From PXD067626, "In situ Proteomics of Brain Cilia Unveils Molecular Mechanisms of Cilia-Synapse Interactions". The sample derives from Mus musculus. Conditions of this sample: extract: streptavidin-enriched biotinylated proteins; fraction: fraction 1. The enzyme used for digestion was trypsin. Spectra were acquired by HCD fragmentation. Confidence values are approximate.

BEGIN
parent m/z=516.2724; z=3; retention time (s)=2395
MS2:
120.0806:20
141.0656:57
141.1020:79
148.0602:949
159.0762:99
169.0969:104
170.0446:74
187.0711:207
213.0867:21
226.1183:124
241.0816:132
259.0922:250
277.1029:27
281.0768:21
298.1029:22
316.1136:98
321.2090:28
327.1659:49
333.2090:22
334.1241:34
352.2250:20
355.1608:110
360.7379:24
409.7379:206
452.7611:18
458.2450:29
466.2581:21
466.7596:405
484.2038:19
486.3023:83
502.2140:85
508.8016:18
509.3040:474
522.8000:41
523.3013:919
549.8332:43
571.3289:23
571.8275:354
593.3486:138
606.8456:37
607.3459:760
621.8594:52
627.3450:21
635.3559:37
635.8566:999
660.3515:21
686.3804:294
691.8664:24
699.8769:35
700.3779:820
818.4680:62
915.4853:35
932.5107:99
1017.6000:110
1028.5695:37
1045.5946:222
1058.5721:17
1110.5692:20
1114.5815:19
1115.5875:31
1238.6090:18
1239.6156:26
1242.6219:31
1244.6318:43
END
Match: [TMTpro]-RIEDNLPAGEE, probability 0.99
Chemical formula: C59[13C]7H108N16[15N]2O24 | Calculated mass: 1545.7959 Da | Error: -0.4 ppm | Matched intensity: 78% | Bond coverage: 8 of 10 | Measured neutral mass: 1545.795 Da | Order taken from the database: R1-E3
Annotation: PA-CO internal (141.1020) | y1 (148.0602) | GE-CO internal (159.0762) | PA internal (169.0969) | GE internal (187.0711) | PAG internal (226.1183) | y2-H2O (259.0922) | y2 (277.1029) | y3-H2O (316.1136) | y3 (334.1241) | b3^2+ (352.2250) | PAGE internal (355.1608) | b4^2+ (409.7379) | b5-NH3^2+ (458.2450) | b5^2+ (466.7596) | y5-H2O (484.2038) | y5 (502.2140) | b6^2+ (523.3013) | b7^2+ (571.8275) | b8^2+ (607.3459) | b9-NH3^2+ (627.3450) | b9^2+ (635.8566) | b10-NH3^2+ (691.8664) | b10^2+ (700.3779) | b4 (818.4680) | b5-NH3 (915.4853) | b5 (932.5107) | a6 (1017.6000) | b6-NH3 (1028.5695) | b6 (1045.5946)